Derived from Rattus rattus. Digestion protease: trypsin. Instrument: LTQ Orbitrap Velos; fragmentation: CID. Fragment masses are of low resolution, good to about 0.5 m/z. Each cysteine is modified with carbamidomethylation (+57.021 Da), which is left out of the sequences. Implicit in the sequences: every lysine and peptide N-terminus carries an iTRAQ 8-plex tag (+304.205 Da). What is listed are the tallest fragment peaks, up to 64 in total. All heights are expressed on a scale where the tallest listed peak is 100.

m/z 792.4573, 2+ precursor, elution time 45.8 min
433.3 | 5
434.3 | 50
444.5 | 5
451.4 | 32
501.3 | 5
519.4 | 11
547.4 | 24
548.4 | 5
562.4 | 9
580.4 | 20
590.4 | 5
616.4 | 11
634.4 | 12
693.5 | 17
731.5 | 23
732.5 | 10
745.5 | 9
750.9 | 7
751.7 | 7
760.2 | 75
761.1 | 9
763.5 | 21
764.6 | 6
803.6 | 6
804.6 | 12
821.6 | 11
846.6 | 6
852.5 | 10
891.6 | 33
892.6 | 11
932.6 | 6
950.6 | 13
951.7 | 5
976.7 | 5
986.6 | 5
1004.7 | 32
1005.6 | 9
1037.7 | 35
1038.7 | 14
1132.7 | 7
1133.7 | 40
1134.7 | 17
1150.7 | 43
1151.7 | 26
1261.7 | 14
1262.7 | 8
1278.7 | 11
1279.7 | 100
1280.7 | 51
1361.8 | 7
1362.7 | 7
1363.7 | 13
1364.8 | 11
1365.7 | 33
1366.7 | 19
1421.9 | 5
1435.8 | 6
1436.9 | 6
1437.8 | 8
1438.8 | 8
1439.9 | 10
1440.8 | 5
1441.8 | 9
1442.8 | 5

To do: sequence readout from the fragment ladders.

The precursor ion at m/z 792.4573 carries charge 2+, so its neutral mass is 1582.900 Da.

y ladder as read from the C-terminus, with water plus a proton (19.018) as the base:
y1 451.4: +432.4 = K(+304.21)
y2 580.4: +129.0 = E
y3 693.5: +113.1 = L/I
y4 821.6: +128.1 = Q
y5 950.6: +129.0 = E
y6 1037.7: +87.1 = S
y7 1150.7: +113.0 = L/I
Taking the last y ion from MH+ leaves 433.2 = E with the terminal +304.21

b series, read from the N-terminus, starting from a proton (1.007):
b1 434.3: +433.3 = E with the terminal +304.21
b2 547.4: +113.1 = L/I
b3 634.4: +87.0 = S
b4 763.5: +129.1 = E
b5 891.6: +128.1 = Q
b6 1004.7: +113.1 = L/I
b7 1133.7: +129.0 = E
Last b ion to MH+ minus water: 432.2 = K(+304.21)

Result: ELSEQIEK, 1582.903 Da (calculated). These steps cannot tell L from I.

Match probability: 99%
Ion assignments: y1 451.4 | y2 580.4 | y3 693.5 | y4 821.6 | y5 950.6 | y6 1037.7 | y7 1150.7 | b1 434.3 | b2 547.4 | b3 634.4 | b4 763.5 | b5 891.6 | b6 1004.7 | b7 1133.7 | y1-H2O 433.3 | y2-H2O 562.4 | y4-H2O 803.6 | y4-NH3 804.6 | y5-H2O 932.6 | y7-H2O 1132.7 | b3-H2O 616.4 | b4-H2O 745.5 | b6-H2O 986.6 | a2 519.4 | a6 976.7 | b2 isotope 548.4 | b4 isotope 764.6 | b5 isotope 892.6 | y5 isotope 951.7 | b6 isotope 1005.6 | y6 isotope 1038.7 | b7 isotope 1134.7 | y7 isotope 1151.7